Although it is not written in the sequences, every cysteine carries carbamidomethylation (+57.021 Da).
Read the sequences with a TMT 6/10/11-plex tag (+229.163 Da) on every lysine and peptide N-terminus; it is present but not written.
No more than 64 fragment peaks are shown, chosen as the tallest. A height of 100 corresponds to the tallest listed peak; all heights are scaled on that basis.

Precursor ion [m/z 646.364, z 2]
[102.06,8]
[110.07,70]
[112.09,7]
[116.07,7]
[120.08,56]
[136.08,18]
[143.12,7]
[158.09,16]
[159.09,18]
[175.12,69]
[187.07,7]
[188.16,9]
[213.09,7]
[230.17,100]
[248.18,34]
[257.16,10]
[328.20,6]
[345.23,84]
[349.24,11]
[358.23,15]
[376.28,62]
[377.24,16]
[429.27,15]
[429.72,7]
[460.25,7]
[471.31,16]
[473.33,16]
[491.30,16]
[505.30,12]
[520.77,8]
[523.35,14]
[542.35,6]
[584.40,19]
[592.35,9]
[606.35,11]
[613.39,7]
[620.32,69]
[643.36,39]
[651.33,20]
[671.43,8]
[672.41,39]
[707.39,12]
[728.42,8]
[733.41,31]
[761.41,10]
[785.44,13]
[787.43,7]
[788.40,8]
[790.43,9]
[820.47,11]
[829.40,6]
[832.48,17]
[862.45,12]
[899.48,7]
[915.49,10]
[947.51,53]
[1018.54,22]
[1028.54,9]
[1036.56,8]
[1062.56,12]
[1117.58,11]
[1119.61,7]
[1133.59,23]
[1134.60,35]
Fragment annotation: 175.12 is y1 +R, 345.23 is y3 +AV, 460.25 is y4 +D, 672.41 is y6 +LV, 787.43 is y7 +D, 915.49 is y8 +Q, 377.24 is b1 +F, 505.30 is b2 +Q, 620.32 is b3 +D, 733.41 is b4 +L, 832.48 is b5 +V, 947.51 is b6 +D, 1018.54 is b7 +A, 158.09 is y1-NH3, 257.16 is y2-NH3, 328.20 is y3-NH3, 349.24 is a1, 187.07 is internal DA, 112.09 is imm. R-NH3, 120.08 is imm. F, 230.17 is tag ion
Proposed peptide: FQDLVDAVR
Estimated probability: 99%
PTMs: only the fixed ones
Bonds covered: 8 of 8

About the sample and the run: Sample species: Homo sapiens. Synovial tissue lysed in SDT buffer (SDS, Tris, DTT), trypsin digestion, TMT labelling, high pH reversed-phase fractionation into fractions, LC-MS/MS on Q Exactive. Recorded for this sample: run type: fraction series; material: synovial tissue; mixed groups: rheumatoid arthritis pools and osteoarthritis pools; extract: high pH reversed-phase peptide fraction. Protease: trypsin. The measurements used Q Exactive as the mass spectrometer and HCD for fragmentation.